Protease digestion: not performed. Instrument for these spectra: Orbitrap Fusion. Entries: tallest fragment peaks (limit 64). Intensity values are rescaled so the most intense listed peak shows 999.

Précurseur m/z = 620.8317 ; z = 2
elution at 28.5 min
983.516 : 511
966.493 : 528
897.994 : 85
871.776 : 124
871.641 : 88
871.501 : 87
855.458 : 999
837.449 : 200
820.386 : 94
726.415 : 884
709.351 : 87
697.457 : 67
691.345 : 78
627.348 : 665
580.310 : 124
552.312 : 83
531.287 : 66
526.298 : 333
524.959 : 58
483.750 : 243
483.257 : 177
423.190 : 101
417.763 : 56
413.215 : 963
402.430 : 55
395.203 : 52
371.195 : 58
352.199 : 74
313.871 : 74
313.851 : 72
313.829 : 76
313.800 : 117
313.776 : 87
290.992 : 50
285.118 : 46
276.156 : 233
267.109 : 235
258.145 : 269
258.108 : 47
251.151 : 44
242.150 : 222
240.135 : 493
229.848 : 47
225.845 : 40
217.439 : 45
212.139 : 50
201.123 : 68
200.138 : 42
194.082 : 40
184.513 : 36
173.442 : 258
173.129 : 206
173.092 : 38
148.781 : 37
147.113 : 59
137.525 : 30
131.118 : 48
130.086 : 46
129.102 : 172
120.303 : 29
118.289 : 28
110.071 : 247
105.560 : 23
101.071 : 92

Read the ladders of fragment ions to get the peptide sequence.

The precursor appears at m/z 620.8317 with charge 2+; its neutral mass is 1239.649 Da.

y series, read from the C-terminus, starting from water plus a proton (19.018):
y1 147.113: +128.095 = K
y2 276.156: +129.043 = E
y3 413.215: +137.059 = H
y4 526.298: +113.083 = L/I
y5 627.348: +101.050 = T
y6 726.415: +99.067 = V
y7 855.458: +129.043 = E
y8 983.516: +128.058 = Q
The gap from the last y ion to the whole peptide (MH+) is 257.14, which corresponds to a gap consistent with E + K, or R + T

From these steps alone: <257.14>QEVTLHEK. L = Leu or Ile.

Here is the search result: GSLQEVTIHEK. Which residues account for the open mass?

GSL accounts for the 257.14 gap (calc. 257.138).
The whole peptide comes to 1239.646 Da, against 1239.649 measured.

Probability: 0.99
Assigned peaks: 101.071 [imm Q]; 110.071 [imm H]; 129.102 [y1-H2O]; 130.086 [y1-NH3]; 147.113 [y1]; 173.129 [SL-CO internal]; 201.123 [SL internal]; 240.135 [b3-H2O]; 242.150 [LQ internal]; 251.151 [IH internal]; 258.108 [QE internal]; 258.145 [b3]; 267.109 [HE internal]; 276.156 [y2]; 352.199 [TIH internal]; 371.195 [LQE internal]; 395.203 [y3-H2O]; 413.215 [y3]; 483.257 [b9++]; 483.750 [y8-NH3++]; 526.298 [y4]; 627.348 [y5]; 726.415 [y6]; 837.449 [y7-H2O]; 855.458 [y7]; 966.493 [y8-NH3]; 983.516 [y8]